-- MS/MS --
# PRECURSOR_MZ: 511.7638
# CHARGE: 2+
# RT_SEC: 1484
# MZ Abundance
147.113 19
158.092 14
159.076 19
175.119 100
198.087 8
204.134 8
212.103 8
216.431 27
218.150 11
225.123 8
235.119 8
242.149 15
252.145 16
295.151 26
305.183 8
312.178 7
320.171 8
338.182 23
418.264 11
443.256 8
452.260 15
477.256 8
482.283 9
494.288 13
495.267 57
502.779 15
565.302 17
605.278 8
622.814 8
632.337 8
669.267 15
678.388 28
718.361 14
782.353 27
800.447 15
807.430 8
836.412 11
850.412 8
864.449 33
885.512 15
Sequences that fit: {"ASGELM[Oxidation]TVAK": "very high, 99%"}
Elemental formula: C42H75N11O16S
Explained intensity: 25%
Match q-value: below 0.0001
Species: Bos taurus
Peak labels: [(864.449, "y8"), (678.388, "y6"), (159.076, "b2"), (147.113, "y1"), (565.302, "y5"), (800.447, "y8-CH4SO"), (218.150, "y2"), (418.264, "y4"), (198.087, "b3-H2O"), (807.430, "y7")]

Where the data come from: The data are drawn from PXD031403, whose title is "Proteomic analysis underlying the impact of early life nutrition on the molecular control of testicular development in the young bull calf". The biological material was derived from Bos taurus. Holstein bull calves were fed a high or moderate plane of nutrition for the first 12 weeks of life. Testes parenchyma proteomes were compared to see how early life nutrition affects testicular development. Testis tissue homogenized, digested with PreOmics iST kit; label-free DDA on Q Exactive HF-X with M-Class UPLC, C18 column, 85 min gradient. Sample details: material: testes parenchyma. The digest was prepared with trypsin. Frag. method: HCD.